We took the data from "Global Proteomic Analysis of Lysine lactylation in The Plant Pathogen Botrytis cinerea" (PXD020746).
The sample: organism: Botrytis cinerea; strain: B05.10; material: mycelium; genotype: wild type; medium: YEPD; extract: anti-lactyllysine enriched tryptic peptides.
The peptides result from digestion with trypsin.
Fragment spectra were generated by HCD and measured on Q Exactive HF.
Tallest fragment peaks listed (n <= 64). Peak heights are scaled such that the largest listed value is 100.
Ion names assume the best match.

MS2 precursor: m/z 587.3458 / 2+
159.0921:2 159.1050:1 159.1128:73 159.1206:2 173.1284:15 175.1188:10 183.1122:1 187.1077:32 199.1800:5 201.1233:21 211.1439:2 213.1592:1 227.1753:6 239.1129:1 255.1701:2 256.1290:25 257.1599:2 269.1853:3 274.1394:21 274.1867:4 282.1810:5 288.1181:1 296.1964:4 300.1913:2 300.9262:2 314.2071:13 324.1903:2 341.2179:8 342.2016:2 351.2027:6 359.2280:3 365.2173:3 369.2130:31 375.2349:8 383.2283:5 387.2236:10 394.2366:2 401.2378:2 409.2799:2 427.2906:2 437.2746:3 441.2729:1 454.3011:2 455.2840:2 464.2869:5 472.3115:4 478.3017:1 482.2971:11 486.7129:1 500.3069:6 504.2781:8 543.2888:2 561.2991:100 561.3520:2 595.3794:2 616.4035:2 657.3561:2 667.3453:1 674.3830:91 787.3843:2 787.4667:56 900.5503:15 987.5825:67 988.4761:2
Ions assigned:
175.1188	y1
274.1867	y2
375.2349	y3
504.2781	y4
561.2991	y5
674.3830	y6
787.4667	y7
394.2366	y7++
900.5503	y8
987.5825	y9
187.1077	b2
274.1394	b3
387.2236	b4
500.3069	b5
257.1599	y2-NH3
543.2888	y5-H2O
657.3561	y6-NH3
256.1290	b3-H2O
369.2130	b4-H2O
482.2971	b5-H2O
595.3794	b6-H2O
159.1128	a2
359.2280	a4
472.3115	a5
173.1284	int SL-CO
183.1122	int SL-H2O
199.1800	int LL-CO
201.1233	int SL
227.1753	int LL
282.1810	int VSL-H2O
288.1181	int GET
296.1964	int SLL-H2O
300.1913	int VSL
314.2071	int SLL
427.2906	int SLLL
Matches:
  SVSLLLGETVR (99%)
Formula: C51H92N14O17
Explained intensity: 90%
Order not fixed by the main ion series: S1-V2